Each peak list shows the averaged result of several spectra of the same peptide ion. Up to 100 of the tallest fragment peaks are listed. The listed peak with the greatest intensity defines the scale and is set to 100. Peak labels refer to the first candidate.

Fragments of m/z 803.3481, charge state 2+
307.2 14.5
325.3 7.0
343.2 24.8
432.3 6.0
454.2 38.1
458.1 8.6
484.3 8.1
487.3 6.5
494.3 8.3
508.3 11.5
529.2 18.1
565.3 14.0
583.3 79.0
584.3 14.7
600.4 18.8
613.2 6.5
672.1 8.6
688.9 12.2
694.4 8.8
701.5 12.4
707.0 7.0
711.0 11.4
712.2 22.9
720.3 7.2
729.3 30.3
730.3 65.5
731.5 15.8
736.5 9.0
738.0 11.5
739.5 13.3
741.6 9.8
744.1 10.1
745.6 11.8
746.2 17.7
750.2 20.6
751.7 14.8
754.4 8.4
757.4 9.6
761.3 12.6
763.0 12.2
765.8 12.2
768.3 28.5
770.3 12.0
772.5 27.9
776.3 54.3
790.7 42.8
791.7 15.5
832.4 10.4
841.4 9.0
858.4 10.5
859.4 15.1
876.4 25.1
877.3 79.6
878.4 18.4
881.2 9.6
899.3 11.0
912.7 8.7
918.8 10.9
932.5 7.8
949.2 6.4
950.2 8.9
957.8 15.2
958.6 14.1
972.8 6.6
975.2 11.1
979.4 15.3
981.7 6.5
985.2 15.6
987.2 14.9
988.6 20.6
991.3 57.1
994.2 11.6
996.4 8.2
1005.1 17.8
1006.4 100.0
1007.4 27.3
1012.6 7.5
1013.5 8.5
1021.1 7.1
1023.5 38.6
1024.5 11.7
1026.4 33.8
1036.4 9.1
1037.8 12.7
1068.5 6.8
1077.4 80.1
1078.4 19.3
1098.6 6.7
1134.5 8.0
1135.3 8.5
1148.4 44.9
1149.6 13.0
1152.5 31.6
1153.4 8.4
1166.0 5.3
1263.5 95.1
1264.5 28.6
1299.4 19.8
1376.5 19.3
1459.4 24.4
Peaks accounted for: 307.2 (y2) | 325.3 (b3-H2O) | 343.2 (b3) | 454.2 (y3) | 458.1 (b4) | 529.2 (b5) | 583.3 (y4) | 584.3 (y4 iso1) | 688.9 (y11^2+) | 712.2 (b7-NH3 or y5-H2O) | 729.3 (b7) | 730.3 (y5) | 858.4 (b8-H2O) | 859.4 (y6-H2O or b8-NH3) | 876.4 (b8) | 877.3 (y6) | 878.4 (y6 iso1) | 1006.4 (y7) | 1007.4 (y7 iso1) | 1023.5 (b9) | 1024.5 (b9 iso1) | 1077.4 (y8) | 1078.4 (y8 iso1) | 1134.5 (b10-H2O) | 1148.4 (y9) | 1149.6 (y9 iso1) | 1152.5 (b10) | 1153.4 (b10 iso1) | 1263.5 (y10) | 1264.5 (y10 iso1) | 1376.5 (y11)
Sequences that fit:
1) NDIDAAEFFEFC[Carbamidomethyl]K (firm, 99%)
Calculated mass: 1604.6817 Da | Bonds covered: 10 of 12 | Protein match: Ubiquitin-activating enzyme E1 1 (ptr3, O94609) | Organism: Schizosaccharomyces pombe

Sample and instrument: Sampled organism(s): Schizosaccharomyces pombe. Fragmentation mode: CID. MS2 resolution: low (0.5 m/z tolerance).